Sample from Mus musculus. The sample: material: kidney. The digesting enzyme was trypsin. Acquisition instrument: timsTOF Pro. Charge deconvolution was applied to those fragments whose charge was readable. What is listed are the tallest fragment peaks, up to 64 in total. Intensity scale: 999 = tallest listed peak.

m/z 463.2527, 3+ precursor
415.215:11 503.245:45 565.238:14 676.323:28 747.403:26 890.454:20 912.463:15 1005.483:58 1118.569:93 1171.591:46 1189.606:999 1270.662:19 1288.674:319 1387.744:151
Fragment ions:
y3 +HMK: 415.215
y5 +NF: 676.323
y6 +K(+86.04): 890.454
y7 +D: 1005.483
y7^2: 503.245
y8 +L: 1118.569
y9 +A: 1189.606
y10 +V: 1288.674
y9-H2O: 1171.591
y10-H2O: 1270.662
precursor: 1387.744
Candidates: {"VVALDK(+86.04)NFHMK": "probable, 90%"}
Modifications: hydroxyisobutyrylation on K6 | Bond coverage: 7 of 10 | From protein: Zyxin (Zyx, Q62523) | Protein's organism: Mus musculus | Order not shown by the fragments: N7-F8, H9-K11